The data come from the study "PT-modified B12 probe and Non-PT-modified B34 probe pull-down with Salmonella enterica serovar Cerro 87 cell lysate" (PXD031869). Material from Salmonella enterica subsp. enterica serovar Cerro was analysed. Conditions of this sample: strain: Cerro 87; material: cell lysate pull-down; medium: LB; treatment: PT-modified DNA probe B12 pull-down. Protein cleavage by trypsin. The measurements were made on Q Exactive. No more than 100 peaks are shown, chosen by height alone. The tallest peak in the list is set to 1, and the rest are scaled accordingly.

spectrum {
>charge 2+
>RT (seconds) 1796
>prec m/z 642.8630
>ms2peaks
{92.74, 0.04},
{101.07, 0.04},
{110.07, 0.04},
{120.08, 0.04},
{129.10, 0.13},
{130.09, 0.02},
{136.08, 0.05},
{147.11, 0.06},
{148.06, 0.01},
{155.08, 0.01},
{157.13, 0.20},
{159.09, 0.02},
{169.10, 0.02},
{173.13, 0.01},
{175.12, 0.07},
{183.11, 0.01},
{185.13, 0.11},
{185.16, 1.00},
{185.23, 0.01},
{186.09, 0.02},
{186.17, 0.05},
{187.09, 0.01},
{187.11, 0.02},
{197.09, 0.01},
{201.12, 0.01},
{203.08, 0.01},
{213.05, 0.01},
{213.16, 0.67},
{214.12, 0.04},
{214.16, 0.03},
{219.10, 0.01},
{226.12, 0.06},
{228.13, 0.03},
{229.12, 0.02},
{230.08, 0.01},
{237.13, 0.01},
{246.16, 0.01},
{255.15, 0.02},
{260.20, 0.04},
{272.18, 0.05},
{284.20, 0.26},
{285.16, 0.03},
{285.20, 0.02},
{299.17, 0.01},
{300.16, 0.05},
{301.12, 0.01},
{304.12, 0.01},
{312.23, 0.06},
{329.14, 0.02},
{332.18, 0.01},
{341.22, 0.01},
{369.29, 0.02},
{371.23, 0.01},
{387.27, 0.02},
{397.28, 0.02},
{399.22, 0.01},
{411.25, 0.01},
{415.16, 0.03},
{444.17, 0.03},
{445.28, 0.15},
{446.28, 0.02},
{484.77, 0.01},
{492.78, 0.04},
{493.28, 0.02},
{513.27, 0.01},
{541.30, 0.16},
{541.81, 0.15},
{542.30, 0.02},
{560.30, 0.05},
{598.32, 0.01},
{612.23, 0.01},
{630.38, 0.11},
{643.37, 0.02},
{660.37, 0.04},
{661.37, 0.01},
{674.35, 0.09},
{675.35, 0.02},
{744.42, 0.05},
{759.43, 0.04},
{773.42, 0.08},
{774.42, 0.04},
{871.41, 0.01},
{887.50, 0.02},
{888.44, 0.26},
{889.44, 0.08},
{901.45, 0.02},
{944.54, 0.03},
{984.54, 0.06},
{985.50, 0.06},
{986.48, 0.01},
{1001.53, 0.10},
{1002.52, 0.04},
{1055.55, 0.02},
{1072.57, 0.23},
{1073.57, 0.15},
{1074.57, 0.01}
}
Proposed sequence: VIAIDVNDGQLK (confidence 99%)
Molecular formula: C56H97N15O19
Matched intensity: 72%
Bonds covered: 9 of 11
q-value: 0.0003
Peak assignments:
101.07,imm(Q)
129.10,y1-H2O
130.09,y1-NH3
147.11,y1
157.13,int(IA-CO)
185.13,int(IA)
185.16,a2
186.09,int(GQ)
186.17,a2 isotope
201.12,int(ID-CO)
213.16,b2
214.12,int(VN)
214.16,b2 isotope
229.12,int(ID)
230.08,int(ND)
260.20,y2
284.20,b3
285.20,b3 isotope
299.17,int(GQL)
300.16,int(AID)
301.12,int(DGQ)
329.14,int(DVN)
371.23,y3-NH3
397.28,b4
399.22,int(AIDV)
415.16,int(NDGQ)
444.17,int(DVND)
445.28,y4
446.28,y4 isotope
560.30,y5
674.35,y6
675.35,y6 isotope
773.42,y7
774.42,y7 isotope
871.41,y8-NH3
888.44,y8
889.44,y8 isotope
1001.53,y9
1002.52,y9 isotope
1072.57,y10
1073.57,y10 isotope
1074.57,y10 2nd isotope